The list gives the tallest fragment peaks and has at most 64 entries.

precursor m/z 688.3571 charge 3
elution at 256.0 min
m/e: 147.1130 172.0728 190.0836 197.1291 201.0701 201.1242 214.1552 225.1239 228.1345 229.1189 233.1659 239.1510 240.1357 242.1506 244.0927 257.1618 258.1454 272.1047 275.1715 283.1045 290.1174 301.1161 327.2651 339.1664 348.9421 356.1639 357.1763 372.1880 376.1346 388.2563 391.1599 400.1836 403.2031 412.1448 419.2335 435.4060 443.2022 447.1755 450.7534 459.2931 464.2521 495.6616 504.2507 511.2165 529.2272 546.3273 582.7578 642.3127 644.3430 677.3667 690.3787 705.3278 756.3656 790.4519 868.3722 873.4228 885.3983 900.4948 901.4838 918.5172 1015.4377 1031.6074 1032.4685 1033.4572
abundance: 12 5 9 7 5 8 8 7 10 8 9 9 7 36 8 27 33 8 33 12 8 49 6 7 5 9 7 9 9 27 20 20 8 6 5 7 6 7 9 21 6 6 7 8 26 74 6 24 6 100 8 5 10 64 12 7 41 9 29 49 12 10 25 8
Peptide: N(+0.98)GQVELNEFLQLMSAIQK
Est. probability: 80%
Alternatives: NGQ(+0.98)VELNEFLQLMSAIQK (prob. 15%)
From protein: Glycerol-3-phosphate dehydrogenase, mitochondrial (GPD2, P43304)
Species: Homo sapiens
Measured neutral mass: 2062.049 Da
Fragment matches, taking the likeliest candidate:
147.1130: y(1)
201.1242: int(VE-CO)
214.1552: int(LQ-CO)
228.1345: int(QV)
229.1189: int(VE)
242.1506: int(LQ)
244.0927: int(NE)
257.1618: y(2)-H2O
258.1454: y(2)-NH3
275.1715: y(2)
283.1045: b(3)-H2O
290.1174: int(MSA)
301.1161: b(3)
339.1664: int(QVE-H2O)
357.1763: int(QVE)
372.1880: a(4)
388.2563: y(3)
391.1599: int(NEF)
400.1836: b(4)
403.2031: int(LMSA)
450.7534: y(8)-H2O^2
459.2931: y(4)
504.2507: int(LNEF)
511.2165: b(5)-H2O
529.2272: b(5)
546.3273: y(5)
642.3127: b(6)
677.3667: y(6)
790.4519: y(7)
868.3722: b(8)-NH3
885.3983: b(8)
900.4948: y(8)-H2O
901.4838: y(8)-NH3
918.5172: y(8)
1015.4377: b(9)-NH3
1032.4685: b(9)

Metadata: The sample comes from Homo sapiens. Experimental condition: material: colon mucosa biopsy; clinical group: rheumatoid arthritis, gastrointestinal healthy; method: label-free LC-MS/MS, Q Exactive Plus, positive DDA. Proteolysis was carried out with trypsin. The fragments were produced by HCD.